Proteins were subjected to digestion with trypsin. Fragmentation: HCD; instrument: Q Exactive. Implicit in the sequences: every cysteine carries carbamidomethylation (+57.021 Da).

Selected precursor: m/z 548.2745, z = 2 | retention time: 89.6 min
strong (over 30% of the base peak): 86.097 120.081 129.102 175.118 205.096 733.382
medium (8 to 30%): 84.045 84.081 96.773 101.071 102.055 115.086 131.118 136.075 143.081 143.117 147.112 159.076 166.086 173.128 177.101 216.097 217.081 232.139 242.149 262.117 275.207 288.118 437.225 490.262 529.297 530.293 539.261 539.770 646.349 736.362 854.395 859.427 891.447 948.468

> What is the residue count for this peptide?
Residue count: 11.

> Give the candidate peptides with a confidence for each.
FGGTSVGSVER - 99%

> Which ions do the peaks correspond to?
  84.045 imm. E-H2O
  102.055 imm. E
  120.081 imm. F
  159.076 internal GT
  175.118 y1
  177.101 a2
  205.096 b2
  216.097 internal GGT
  262.117 b3
  437.225 y9-H2O 2+
  490.262 y4
  646.349 y6
  733.382 y7
  891.447 y9
  948.468 y10

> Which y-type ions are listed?
y1, y4, y6, y7, y9 and y10.

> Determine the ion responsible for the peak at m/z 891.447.
That's y9 at m/z 891.447, in other words the last 9 residues (GTSVGSVER), charge 1+.